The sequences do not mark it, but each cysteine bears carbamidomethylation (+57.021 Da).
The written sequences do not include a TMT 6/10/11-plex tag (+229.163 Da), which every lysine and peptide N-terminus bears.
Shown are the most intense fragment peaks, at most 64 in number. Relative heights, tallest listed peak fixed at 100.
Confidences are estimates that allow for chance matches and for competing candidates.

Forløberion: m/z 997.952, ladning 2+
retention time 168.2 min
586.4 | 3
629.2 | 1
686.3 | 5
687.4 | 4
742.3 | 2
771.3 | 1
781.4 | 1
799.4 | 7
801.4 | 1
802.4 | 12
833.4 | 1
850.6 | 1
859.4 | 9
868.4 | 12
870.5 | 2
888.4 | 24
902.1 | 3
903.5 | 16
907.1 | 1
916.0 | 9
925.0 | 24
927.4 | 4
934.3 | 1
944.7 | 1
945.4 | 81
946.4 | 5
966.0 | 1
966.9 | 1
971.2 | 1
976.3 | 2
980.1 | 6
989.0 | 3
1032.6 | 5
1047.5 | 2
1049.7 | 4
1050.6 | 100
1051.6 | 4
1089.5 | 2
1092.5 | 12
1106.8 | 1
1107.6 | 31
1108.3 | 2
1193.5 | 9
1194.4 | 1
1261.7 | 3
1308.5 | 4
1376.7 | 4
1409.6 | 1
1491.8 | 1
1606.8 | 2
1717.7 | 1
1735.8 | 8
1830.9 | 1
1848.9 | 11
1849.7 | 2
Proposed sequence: INETDTFGPGDDDEIQ (firm)
Molecular formula: C81[13C]4H128N19[15N]O35 | Monoisotopic mass: 1993.8955 Da | Matched intensity: 76% | Backbone bonds with an ion: 11 of 15 | Measured neutral mass: 1993.889 Da | Stretches of unproven order: I1-E3, P9-G10
Fragment ions:
ion	m/z
b3	586.4
b4	687.4
b5	802.4
y8-H2O	870.5
y8	888.4
b6	903.5
y9-H2O	927.4
y9	945.4
y9 iso1	946.4
precursor-H2O^2+	989.0
b7-H2O	1032.6
b7	1050.6
b7 iso1	1051.6
b8-H2O	1089.5
y10	1092.5
b8	1107.6
y11	1193.5
y11 iso1	1194.4
b10	1261.7
y12	1308.5
b11	1376.7
b13	1606.8
b14-H2O	1717.7
b14	1735.8
b15	1848.9
b15 iso1	1849.7

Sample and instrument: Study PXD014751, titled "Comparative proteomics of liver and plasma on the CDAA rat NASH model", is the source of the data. Sample origin: Rattus norvegicus. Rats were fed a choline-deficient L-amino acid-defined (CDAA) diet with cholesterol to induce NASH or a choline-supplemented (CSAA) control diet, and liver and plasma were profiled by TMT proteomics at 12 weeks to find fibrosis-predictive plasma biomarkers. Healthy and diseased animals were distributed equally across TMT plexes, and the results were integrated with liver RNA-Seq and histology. Experimental condition: strain: Han Wistar (RjHan:WI); time: 12 weeks on diet; diet: CDAA and CSAA animals mixed in one TMT plex. The digest was prepared with trypsin. Acquisition details: instrument Orbitrap Fusion Lumos, fragmentation CID. Fragment m/z values are accurate only to about 0.5.